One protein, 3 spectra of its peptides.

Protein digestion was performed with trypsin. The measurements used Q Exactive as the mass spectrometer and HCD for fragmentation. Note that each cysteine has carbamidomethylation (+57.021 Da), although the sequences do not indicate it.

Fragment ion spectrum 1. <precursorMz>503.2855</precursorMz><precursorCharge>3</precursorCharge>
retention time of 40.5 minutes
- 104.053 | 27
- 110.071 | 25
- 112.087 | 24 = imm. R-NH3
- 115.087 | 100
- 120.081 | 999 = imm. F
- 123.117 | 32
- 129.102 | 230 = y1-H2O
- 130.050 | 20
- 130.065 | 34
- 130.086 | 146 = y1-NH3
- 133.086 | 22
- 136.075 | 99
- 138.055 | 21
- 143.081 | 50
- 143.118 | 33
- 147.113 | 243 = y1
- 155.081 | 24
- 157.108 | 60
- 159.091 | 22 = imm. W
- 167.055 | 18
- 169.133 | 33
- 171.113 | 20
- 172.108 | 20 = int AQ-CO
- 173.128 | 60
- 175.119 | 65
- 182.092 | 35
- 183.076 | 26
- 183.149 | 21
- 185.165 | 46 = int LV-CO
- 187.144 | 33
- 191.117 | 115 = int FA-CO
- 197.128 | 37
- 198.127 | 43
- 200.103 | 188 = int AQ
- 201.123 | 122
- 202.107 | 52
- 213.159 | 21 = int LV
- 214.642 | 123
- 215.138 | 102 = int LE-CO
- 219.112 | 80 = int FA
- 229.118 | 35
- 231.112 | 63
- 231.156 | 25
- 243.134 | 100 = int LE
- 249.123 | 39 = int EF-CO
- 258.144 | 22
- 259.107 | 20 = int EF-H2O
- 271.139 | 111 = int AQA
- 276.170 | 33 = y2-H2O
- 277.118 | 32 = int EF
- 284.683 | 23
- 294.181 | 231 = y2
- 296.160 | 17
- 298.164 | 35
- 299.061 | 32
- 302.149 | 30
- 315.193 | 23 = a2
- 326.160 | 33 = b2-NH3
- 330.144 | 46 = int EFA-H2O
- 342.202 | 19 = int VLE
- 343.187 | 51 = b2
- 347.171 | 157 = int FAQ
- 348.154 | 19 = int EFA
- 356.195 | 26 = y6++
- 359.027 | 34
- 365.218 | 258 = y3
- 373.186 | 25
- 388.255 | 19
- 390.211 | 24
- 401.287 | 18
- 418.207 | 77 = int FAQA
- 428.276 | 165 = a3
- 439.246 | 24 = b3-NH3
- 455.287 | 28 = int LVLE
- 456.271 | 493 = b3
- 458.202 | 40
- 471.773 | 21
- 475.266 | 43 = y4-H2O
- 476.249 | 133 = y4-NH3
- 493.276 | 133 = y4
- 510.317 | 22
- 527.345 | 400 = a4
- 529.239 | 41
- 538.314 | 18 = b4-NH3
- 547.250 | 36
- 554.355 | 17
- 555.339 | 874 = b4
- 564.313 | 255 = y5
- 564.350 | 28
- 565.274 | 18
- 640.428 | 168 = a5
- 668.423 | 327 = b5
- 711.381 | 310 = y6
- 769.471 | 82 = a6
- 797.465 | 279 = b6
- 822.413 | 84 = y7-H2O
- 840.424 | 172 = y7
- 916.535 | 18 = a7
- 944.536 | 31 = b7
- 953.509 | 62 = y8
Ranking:
- RWLVLEFAQAFK	0.99

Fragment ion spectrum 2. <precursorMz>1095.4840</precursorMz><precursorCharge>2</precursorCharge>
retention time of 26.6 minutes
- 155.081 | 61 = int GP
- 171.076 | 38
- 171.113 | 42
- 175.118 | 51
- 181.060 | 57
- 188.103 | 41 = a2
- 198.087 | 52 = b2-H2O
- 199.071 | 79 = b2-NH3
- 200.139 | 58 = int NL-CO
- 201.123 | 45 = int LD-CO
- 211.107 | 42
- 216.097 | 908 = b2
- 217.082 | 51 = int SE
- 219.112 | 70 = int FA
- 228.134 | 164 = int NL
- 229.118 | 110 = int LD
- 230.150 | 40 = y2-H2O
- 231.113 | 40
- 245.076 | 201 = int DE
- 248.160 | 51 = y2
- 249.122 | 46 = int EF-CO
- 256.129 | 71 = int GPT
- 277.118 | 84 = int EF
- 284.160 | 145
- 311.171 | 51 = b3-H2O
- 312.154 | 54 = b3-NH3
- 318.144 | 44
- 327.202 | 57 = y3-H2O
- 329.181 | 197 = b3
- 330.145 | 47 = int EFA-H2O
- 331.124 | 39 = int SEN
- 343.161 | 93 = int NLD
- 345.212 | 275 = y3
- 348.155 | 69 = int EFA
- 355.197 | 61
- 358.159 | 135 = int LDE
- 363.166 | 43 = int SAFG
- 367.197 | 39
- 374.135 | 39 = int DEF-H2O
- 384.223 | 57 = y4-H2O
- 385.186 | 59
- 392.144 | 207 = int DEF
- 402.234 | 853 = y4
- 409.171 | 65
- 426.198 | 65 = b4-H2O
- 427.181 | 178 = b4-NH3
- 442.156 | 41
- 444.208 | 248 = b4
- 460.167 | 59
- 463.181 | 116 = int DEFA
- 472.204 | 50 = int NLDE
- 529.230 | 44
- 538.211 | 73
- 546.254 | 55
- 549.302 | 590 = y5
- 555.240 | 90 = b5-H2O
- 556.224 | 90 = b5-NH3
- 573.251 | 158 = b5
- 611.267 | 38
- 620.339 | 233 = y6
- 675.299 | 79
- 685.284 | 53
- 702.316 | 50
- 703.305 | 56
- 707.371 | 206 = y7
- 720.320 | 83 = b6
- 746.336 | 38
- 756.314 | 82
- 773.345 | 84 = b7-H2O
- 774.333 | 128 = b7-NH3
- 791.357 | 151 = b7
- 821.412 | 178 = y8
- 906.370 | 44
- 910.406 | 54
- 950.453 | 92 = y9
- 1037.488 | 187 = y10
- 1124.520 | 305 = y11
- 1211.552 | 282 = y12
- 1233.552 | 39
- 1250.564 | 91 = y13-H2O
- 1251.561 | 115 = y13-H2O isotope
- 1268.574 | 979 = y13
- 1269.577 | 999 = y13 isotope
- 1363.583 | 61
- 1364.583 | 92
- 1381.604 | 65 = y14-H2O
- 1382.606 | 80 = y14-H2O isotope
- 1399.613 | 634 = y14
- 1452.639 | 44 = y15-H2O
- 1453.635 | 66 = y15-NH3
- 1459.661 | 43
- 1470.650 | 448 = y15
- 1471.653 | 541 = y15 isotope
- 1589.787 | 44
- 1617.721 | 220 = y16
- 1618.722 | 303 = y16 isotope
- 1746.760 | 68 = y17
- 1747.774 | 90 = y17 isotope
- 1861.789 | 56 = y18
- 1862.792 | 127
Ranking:
- TNLDEFAMGSSSENSAFGPTK	0.99

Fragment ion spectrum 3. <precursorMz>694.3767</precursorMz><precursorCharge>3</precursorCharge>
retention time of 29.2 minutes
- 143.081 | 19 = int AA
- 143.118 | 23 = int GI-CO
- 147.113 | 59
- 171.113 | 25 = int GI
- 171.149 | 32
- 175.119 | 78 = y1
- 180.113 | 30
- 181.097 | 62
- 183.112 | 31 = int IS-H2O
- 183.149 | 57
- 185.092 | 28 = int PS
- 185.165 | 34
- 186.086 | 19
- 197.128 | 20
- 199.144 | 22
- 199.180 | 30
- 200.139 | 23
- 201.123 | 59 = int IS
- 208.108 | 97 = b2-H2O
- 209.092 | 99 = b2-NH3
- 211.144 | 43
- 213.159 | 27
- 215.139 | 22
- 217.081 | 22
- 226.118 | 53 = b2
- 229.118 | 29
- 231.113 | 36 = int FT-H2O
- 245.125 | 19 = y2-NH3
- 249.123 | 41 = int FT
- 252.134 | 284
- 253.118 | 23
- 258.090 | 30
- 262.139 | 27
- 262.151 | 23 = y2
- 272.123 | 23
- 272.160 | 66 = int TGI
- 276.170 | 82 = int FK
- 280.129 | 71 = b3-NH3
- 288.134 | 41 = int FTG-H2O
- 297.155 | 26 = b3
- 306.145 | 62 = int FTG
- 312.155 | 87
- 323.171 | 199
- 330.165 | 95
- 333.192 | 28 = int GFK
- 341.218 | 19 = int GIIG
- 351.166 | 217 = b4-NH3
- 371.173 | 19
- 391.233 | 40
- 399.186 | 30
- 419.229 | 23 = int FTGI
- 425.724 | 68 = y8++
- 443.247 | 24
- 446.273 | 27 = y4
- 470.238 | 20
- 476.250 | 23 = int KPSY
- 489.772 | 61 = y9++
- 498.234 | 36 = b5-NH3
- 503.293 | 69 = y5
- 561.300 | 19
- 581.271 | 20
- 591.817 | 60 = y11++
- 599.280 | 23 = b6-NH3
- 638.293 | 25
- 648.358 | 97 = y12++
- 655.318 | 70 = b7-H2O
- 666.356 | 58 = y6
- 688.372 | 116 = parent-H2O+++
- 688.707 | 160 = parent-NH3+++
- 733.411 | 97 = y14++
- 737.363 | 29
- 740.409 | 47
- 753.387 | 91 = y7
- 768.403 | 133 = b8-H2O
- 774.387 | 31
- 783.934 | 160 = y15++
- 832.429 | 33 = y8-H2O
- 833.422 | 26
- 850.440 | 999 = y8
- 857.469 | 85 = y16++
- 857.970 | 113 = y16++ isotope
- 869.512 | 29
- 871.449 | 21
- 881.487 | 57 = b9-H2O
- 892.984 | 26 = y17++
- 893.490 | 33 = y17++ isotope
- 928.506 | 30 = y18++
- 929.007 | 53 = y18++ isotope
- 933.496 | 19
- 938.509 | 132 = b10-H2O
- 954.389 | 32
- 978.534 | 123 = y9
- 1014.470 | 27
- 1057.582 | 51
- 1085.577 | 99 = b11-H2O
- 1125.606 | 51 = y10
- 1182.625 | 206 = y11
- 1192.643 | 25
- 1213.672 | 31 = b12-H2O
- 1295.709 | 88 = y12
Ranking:
- QPAAFTGIIGFKPSYGAISR	0.99

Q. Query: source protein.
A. Glutamyl-tRNA(Gln) amidotransferase subunit A (gatA, B5Y6V0, Coprothermobacter proteolyticus).

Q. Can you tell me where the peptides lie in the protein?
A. TNLDEFAMGSSSENSAFGPTK (116-136), QPAAFTGIIGFKPSYGAISR (175-194), RWLVLEFAQAFK (370-381).

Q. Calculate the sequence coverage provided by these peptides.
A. The coverage comes to 53 of 464 residues, or 11%.